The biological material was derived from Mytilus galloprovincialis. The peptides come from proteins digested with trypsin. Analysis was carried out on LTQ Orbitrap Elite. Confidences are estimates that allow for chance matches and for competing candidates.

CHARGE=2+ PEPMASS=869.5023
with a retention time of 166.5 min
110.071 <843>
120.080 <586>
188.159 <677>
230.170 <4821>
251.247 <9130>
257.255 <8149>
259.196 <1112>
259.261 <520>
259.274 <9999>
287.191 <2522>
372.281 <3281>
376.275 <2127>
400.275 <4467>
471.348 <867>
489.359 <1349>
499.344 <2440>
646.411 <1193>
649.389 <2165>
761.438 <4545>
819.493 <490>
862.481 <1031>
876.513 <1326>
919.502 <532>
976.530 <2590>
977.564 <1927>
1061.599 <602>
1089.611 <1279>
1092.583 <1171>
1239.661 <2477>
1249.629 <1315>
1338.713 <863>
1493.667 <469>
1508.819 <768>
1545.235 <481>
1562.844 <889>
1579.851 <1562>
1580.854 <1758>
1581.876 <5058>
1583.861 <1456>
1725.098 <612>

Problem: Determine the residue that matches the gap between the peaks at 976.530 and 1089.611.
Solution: The gap equals 113.081 and corresponds to leucine or isoleucine (L/I), which has a residue mass of 113.084.

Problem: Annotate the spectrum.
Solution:
376.28 y1 +K[+229.1629]
489.36 y2 +I
649.39 y3 +C[+57.0215]
819.49 y5 +GL
876.51 y6 +G
977.56 y7 +T
1092.58 y8 +D
1239.66 y9 +F
287.19 b1 +[+229.1629]-G
400.28 b2 +I
499.34 b3 +V
646.41 b4 +F
761.44 b5 +D
862.48 b6 +T
919.50 b7 +G
976.53 b8 +G
1089.61 b9 +L
259.20 a1
372.28 a2
471.35 a3
120.08 imm(F)
230.17 cleaved tag

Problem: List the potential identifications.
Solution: [+229.1629]-GIVFDTGGLC[+57.0215]IK[+229.1629]
Confidence: 0.99